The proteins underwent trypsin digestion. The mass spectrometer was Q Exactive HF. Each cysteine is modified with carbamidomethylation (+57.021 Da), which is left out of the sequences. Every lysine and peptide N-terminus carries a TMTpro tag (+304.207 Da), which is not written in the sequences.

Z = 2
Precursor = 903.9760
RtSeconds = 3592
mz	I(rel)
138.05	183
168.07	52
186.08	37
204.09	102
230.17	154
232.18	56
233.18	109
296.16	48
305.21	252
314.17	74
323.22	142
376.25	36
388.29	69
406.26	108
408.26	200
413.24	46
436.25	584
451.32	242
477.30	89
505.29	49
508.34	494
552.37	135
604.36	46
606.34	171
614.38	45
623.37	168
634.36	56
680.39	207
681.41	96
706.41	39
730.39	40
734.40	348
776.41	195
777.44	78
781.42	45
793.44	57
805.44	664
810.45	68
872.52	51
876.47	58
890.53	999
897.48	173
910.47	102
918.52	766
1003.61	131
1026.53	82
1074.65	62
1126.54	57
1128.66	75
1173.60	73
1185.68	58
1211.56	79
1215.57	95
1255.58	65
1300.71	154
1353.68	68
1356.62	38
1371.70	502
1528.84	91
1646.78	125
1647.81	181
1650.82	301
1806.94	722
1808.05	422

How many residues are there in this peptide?
It has 10 residues.

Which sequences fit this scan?
MPTFESEETK (very high, 99%)

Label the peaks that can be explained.
ion	m/z
y1	451.32
y2	552.37
y3	681.41
y4	810.45
y5	897.48
y6	1026.53
y7	1173.60
y9	1371.70
b1	436.25
b3	634.36
b4	781.42
b5	910.47
b7	1126.54
b8	1255.58
b9	1356.62
y9-H2O	1353.68
a1	408.26
precursor	1806.94
whole tag	305.21